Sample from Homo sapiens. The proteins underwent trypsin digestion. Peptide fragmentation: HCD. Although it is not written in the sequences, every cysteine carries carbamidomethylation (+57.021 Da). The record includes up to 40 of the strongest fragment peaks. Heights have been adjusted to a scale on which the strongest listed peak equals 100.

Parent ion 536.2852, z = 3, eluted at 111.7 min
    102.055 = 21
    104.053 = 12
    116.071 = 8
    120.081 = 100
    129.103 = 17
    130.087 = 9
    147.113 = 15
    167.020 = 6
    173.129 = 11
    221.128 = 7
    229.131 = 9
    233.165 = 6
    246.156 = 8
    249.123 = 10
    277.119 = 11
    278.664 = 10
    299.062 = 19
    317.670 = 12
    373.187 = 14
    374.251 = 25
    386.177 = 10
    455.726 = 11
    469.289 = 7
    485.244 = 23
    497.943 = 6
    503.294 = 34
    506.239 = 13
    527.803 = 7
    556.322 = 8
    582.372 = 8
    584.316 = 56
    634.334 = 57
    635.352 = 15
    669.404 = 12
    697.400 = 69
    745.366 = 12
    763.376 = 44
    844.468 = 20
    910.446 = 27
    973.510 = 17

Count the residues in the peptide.
Number of residues: 13.

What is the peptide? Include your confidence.
DNRVVLFEMEARK
Estimated confidence: 99%

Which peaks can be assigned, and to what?
102.055 imm(E), 104.053 imm(M), 120.081 imm(F), 129.103 y1-H2O, 130.087 y1-NH3, 147.113 y1, 249.123 FE-CO internal, 277.119 FE internal, 317.670 y5 2+, 373.187 y6-H2O 2+, 374.251 y3, 386.177 b3, 455.726 y7 2+, 469.289 NRVV internal, 485.244 b4, 497.943 y12 3+, 503.294 y4, 556.322 a5, 584.316 b5, 634.334 y5, 669.404 a6, 697.400 b6, 745.366 y6-H2O, 763.376 y6, 844.468 b7, 910.446 y7, 973.510 b8